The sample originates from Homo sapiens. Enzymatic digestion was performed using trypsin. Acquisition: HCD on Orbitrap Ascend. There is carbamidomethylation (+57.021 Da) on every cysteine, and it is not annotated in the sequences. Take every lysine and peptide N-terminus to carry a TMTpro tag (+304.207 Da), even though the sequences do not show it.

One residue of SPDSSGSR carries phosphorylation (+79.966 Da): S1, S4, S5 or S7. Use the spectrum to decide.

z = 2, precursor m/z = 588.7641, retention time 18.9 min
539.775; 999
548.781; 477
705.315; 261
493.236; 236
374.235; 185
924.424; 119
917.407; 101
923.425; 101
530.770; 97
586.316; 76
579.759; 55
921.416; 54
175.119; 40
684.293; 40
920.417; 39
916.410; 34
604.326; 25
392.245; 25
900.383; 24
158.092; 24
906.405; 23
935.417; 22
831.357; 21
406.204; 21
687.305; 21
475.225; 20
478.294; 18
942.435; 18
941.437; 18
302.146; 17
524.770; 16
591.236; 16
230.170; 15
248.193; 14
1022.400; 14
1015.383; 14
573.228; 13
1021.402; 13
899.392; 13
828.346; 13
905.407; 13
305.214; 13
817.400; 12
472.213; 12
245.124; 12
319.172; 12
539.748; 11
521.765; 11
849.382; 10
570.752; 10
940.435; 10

The site is S1, and the peptide is written S[+79.9663]PDSSGSR. The site that agrees with y5 at 493.236, b3 at 684.293 and y7 at 705.315 is S1 and not S4. S1 fits y5 at 493.236, b3 at 684.293 and y7 at 705.315; the alternative, S5, fails to. ion(s): y5 at 493.236, b3 at 684.293 and y7 at 705.315 | fits: S1 | does not fit: S7.

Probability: 99%
What each peak is: y1-NH3 at 158.092, y1 at 175.119, y2-NH3 at 245.124, y3-NH3 at 302.146, cleaved tag at 305.214, y3 at 319.172, y4 at 406.204, b1 at 472.213, y5-H2O at 475.225, y5 at 493.236, p-H3PO4^2 at 539.775, p-H2O^2 at 579.759, b3-H3PO4 at 586.316, y6-NH3 at 591.236, b3 at 684.293, y7-H2O at 687.305, y7 at 705.315, b6-H3PO4 at 817.400